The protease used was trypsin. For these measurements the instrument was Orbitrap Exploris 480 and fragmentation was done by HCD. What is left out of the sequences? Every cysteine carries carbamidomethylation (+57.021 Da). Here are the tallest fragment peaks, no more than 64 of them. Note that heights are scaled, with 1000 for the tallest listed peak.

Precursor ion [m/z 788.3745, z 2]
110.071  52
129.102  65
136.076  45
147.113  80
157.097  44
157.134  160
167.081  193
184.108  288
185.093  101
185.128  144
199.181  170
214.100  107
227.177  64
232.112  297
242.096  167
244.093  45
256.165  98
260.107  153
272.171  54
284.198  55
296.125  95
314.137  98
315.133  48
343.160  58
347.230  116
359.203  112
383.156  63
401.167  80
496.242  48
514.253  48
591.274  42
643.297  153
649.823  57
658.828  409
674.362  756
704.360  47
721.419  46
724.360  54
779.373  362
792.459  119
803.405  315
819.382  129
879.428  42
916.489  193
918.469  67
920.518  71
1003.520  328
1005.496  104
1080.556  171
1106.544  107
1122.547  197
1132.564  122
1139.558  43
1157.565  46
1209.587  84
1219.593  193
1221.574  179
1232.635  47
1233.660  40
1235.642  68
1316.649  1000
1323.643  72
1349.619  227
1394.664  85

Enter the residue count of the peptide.
14 residues.

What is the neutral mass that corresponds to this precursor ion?
1574.734 Da, i.e. (m/z − 1.00728) × 2.

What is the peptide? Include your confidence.
QMPSESLEPAFSPR
Conf.: 0.90

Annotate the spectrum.
int. PS-CO = 157.097, int. PS-H2O = 167.081, int. PS = 185.093, a2 = 232.112, b2-H2O = 242.096, b2 = 260.107, y2 = 272.171, int. PSE-H2O = 296.125, int. PSE = 314.137, y3 = 359.203, int. PSES = 401.167, int. PSESL = 514.253, int. PSESLE = 643.297, y12-H2O++ = 649.823, y12++ = 658.828, y6 = 674.362, precursor-H2O++ = 779.373, y7 = 803.405, y8 = 916.489, y9 = 1003.520, y10 = 1132.564, y11 = 1219.593, y12 = 1316.649
Likely also present: ILGADTSVDLEETGR (2+, m/z 788.40): b2 = 227.177, b3 = 284.198, y5 = 591.274, y6 = 704.360, y7 = 819.382, y13 = 1349.619